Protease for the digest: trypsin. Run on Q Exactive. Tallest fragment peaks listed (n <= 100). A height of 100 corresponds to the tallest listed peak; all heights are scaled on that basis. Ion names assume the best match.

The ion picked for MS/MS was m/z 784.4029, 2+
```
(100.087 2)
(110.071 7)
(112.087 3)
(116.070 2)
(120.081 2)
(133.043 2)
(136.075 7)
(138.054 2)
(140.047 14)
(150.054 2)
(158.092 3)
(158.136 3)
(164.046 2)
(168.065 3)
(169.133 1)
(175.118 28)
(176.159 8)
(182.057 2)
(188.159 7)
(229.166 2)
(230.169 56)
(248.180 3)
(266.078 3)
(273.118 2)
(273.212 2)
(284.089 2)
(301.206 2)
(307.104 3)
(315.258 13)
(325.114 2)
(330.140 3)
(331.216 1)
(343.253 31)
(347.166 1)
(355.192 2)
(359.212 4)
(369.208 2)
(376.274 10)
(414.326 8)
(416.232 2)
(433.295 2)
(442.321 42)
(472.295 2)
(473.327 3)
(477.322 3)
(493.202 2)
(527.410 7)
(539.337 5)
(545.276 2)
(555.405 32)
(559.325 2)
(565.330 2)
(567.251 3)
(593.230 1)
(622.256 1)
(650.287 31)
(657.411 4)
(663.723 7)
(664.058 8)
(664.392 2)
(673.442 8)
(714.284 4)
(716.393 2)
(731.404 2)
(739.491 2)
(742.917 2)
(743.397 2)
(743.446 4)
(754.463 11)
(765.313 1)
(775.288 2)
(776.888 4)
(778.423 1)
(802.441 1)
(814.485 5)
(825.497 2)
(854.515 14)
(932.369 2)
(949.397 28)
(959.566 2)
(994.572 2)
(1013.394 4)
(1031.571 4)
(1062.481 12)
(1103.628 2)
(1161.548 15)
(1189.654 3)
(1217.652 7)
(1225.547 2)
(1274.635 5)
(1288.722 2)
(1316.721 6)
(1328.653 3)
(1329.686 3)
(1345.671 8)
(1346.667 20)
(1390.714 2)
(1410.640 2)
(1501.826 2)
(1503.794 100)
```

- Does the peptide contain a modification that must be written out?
  Yes. Modification(s): a TMT 6/10/11-plex tag on the N-terminus and oxidation on M7.

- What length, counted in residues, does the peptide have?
  12 residues in total.

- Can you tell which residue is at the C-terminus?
  R, arginine.

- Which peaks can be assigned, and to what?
  - 175.12: y1 +R
- 347.17: y3 +GD
- 567.25: y5 +GY
- 714.28: y6 +M[Oxidation]
- 1013.39: y9 +PSD
- 1225.55: y11 +VI
- 343.25: b1 +[TMT6plex]-L
- 442.32: b2 +V
- 555.41: b3 +I
- 739.49: b5 +PS
- 854.52: b6 +D
- 158.09: y1-NH3
- 273.12: y2-NH3
- 330.14: y3-NH3
- 493.20: y4-NH3
- 650.29: y6-CH4SO
- 765.31: y7-CH4SO
- 949.40: y9-CH4SO
- 1062.48: y10-CH4SO
- 1161.55: y11-CH4SO
- 994.57: b8-CH4SO
- 1329.69: b11-CH4SO
- 315.26: a1
- 414.33: a2
- 527.41: a3
- 112.09: R-NH3 immonium
- 136.08: Y immonium
- 230.17: cleaved tag

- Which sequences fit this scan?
  [TMT6plex]-LVIPSDM[Oxidation]GYGDR, 0.99

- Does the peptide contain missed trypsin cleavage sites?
  Zero.

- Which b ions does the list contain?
  b1, b2, b3, b5 and b6.